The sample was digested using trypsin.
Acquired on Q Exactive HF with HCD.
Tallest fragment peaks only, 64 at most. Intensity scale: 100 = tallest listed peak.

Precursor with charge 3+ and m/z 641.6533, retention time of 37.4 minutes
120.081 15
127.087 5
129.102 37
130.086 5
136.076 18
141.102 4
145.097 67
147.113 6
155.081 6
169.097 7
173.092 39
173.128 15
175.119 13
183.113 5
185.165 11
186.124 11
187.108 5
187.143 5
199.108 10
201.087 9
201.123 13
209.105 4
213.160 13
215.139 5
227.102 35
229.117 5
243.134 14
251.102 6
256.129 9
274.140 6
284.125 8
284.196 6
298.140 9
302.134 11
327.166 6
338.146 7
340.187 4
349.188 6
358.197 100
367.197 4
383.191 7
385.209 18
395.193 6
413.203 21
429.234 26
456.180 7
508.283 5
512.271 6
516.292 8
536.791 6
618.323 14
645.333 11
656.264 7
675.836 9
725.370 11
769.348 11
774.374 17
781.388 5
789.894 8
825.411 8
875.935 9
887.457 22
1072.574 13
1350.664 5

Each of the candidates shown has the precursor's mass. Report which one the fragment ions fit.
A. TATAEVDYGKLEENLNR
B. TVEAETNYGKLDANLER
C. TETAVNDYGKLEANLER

Pick A, TATAEVDYGKLEENLNR. Matched ions (b and y): 17 for A, 3 for B and 1 for C.

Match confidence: near certain, 99%
Assigned peaks: 136.076 is imm(Y); 145.097 is a2+; 155.081 is b2-H2O+; 173.092 is b2+; 175.119 is y1+; 256.129 is b3-H2O+; 274.140 is b3+; 284.125 is internal TAE-H2O; 302.134 is internal TAE; 327.166 is b4-H2O+; 349.188 is internal YGK; 508.283 is y8++; 516.292 is y4+; 536.791 is y9++; 618.323 is y10++; 645.333 is y5+; 675.836 is y11++; 725.370 is y12++; 774.374 is y6+; 789.894 is y13++; 825.411 is y14++; 875.935 is y15++; 887.457 is y7+; 1072.574 is y9+; 1350.664 is y11+